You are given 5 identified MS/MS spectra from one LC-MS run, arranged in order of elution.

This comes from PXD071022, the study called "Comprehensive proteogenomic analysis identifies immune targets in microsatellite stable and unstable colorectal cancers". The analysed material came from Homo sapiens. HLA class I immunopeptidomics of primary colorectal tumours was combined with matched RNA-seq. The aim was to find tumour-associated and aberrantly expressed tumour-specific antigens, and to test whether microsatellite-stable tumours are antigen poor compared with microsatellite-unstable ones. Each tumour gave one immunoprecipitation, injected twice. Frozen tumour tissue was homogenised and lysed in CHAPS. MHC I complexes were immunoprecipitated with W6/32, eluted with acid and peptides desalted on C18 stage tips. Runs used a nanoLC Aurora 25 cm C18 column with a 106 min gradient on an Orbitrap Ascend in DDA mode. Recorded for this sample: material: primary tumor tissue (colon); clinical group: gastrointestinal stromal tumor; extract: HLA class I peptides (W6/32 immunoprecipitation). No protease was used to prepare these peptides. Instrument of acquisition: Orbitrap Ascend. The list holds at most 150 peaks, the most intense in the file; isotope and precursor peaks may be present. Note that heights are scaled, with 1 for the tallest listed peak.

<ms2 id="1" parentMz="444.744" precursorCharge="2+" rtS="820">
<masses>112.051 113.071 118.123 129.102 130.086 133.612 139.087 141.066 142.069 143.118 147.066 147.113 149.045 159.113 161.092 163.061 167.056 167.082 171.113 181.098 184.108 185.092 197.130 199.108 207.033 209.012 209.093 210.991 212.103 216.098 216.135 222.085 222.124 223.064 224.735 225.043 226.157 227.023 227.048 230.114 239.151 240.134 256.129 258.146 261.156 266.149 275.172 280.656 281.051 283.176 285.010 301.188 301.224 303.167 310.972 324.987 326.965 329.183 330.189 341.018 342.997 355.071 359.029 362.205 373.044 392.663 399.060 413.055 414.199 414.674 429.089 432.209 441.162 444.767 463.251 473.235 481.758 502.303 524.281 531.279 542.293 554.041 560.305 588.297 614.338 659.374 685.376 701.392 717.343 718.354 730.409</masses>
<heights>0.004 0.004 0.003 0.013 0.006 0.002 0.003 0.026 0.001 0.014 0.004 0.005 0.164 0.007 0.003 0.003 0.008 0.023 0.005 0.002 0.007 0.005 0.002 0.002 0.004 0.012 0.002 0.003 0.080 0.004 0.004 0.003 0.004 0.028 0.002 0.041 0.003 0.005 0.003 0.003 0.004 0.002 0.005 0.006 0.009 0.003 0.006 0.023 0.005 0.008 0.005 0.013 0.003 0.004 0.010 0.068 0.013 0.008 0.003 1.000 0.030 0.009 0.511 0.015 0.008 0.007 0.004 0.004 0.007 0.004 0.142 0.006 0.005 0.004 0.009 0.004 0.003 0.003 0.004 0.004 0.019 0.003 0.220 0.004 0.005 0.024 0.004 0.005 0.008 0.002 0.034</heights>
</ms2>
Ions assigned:
129.10,y(1)-H2O
130.09,y(1)-NH3
141.07,b(2)-H2O
142.07,b(2)-H2O+i
147.11,y(1)
212.10,b(3)-H2O
230.11,b(3)
258.15,y(2)-NH3
275.17,y(2)
280.66,y(5)^2
301.19,a(4)
329.18,b(4)
330.19,b(4)+i
362.21,y(3)
463.25,y(4)
542.29,y(5)-H2O
560.31,y(5)
659.37,y(6)
730.41,y(7)
Match: GTAVPTSQK (99%)

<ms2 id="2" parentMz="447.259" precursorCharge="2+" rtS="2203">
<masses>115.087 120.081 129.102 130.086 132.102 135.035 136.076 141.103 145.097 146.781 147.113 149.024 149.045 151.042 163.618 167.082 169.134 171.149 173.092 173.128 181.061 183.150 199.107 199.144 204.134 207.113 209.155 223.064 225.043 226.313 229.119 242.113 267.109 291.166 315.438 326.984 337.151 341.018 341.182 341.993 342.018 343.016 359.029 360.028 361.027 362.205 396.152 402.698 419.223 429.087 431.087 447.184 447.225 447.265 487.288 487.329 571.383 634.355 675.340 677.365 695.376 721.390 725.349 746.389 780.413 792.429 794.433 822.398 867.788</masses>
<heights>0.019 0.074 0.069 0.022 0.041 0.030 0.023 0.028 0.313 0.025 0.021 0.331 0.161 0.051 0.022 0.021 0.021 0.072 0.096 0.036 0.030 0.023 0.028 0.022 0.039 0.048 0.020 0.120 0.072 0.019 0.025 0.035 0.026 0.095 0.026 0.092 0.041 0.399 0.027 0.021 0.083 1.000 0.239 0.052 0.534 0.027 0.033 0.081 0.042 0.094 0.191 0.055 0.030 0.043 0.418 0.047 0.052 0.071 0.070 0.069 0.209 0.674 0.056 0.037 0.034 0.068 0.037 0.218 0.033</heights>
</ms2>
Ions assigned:
129.10,y(1)-H2O
130.09,y(1)-NH3
136.08,Y immonium
147.11,y(1)
171.15,a(2)
173.09,y(4)-NH3^2
199.14,b(2)
204.13,y(2)
362.21,b(3)
419.22,y(5)
677.37,y(7)-H2O
695.38,y(7)
794.43,y(8)
Match: VVYIGSAGK (90%)

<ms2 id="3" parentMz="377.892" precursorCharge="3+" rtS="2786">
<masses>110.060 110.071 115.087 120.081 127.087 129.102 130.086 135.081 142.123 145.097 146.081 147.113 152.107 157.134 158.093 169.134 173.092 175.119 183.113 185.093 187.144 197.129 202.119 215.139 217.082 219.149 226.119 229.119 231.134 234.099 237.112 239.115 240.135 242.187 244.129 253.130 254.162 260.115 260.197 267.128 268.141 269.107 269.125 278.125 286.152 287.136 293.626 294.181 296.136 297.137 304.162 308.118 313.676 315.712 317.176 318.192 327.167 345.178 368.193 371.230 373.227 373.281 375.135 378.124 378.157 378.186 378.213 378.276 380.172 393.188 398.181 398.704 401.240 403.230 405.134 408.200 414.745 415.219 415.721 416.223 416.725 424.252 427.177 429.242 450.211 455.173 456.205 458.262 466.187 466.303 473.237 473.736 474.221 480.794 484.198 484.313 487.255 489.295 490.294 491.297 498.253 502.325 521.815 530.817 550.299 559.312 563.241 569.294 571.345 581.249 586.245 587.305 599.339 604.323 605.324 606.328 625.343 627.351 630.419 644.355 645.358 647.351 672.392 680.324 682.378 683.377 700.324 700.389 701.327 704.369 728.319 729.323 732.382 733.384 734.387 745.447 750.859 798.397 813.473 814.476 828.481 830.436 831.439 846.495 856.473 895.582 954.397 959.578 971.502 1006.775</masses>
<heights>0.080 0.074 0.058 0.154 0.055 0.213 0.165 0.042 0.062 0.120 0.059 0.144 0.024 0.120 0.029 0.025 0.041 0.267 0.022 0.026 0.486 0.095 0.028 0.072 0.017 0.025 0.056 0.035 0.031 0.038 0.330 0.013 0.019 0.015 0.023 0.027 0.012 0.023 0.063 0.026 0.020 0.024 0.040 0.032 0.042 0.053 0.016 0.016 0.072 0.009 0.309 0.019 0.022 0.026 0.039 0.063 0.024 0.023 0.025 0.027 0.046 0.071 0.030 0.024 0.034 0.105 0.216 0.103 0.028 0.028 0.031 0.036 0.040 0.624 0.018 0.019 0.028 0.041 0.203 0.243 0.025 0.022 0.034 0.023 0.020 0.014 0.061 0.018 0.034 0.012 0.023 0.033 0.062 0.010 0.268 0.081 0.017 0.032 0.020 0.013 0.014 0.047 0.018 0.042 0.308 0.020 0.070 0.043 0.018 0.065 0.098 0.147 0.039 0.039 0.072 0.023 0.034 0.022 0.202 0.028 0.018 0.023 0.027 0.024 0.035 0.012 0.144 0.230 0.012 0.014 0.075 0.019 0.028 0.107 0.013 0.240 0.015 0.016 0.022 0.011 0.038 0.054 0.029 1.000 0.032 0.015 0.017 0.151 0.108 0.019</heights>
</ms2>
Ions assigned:
129.10,y(1)-H2O
130.09,y(1)-NH3
145.10,a(2)
147.11,y(1)
173.09,b(2)
187.14,y(3)^2
242.19,y(2)-H2O
260.20,y(2)
315.71,y(5)^2
327.17,int TDK-H2O
345.18,int TDK
371.23,int KEL
373.23,y(6)^2
373.28,y(3)
414.75,y(7)-H2O^2
458.26,int ITDK
474.22,int TDKE
484.31,y(4)-H2O
502.33,y(4)
521.82,y(9)-H2O^2
530.82,y(9)^2
630.42,y(5)
745.45,y(6)
828.48,y(7)-H2O
846.50,y(7)
959.58,y(8)
Match: ATITDKELLK (99%)
Further peaks fit a co-eluting peptide: GTHMGPFVER (3+), giving y(1) 175.12, b(3) 296.14, y(2) 304.16, y(3) 403.23, b(4) 427.18, b(5) 484.20, y(4) 550.30, b(6) 581.25, y(5) 647.35, y(6) 704.37, b(7) 728.32

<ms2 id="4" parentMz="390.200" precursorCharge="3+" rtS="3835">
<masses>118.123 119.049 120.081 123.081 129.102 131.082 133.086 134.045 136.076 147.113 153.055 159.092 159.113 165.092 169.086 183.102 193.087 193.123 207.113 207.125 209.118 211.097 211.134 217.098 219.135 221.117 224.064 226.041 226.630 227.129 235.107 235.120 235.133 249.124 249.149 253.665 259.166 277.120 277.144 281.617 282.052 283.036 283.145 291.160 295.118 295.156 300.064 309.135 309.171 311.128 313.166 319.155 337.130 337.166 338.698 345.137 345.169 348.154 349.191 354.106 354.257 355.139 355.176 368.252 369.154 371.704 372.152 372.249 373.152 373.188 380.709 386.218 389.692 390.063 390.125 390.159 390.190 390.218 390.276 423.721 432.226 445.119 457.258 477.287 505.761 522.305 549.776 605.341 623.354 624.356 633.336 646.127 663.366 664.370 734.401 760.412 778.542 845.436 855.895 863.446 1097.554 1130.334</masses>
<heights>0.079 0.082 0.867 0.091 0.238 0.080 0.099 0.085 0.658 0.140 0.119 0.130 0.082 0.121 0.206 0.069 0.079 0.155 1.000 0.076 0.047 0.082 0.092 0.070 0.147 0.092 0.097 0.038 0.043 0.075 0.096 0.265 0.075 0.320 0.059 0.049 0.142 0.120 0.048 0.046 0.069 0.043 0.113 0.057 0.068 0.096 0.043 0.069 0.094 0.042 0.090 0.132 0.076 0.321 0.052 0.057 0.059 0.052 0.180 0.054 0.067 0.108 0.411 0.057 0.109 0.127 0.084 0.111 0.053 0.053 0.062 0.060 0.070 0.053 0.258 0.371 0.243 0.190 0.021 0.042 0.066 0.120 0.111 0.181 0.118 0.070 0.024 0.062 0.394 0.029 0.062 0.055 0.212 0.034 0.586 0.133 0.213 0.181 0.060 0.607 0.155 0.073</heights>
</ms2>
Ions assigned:
120.08,F immonium
129.10,y(1)-H2O
131.08,a(2)
147.11,y(1)
159.09,W immonium
348.15,int FEA
349.19,y(3)
386.22,int AWK
432.23,y(7)^2
457.26,int AWKA
477.29,y(4)
505.76,y(8)^2
663.37,y(5)
664.37,y(5)+i
734.40,y(6)
845.44,y(7)-H2O
863.45,y(7)
1097.55,y(9)
Match: ASFEAWKAMK (99%)

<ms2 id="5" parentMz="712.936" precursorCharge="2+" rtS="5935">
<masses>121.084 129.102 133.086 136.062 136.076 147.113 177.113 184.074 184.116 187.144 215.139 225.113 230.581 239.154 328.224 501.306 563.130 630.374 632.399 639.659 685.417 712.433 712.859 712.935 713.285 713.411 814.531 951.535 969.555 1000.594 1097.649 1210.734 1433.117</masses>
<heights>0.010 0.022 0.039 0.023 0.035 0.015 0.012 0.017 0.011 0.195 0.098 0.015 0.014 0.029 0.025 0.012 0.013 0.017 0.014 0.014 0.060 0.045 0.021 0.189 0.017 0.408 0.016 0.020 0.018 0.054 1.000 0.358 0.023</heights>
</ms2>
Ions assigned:
129.10,y(1)-H2O
147.11,y(1)
187.14,a(2)
215.14,b(2)
328.22,b(3)
712.94,prec^2
814.53,y(6)
1000.59,y(8)
1097.65,y(9)
1210.73,y(10)
Match: TILPGEIRIWVK (90%)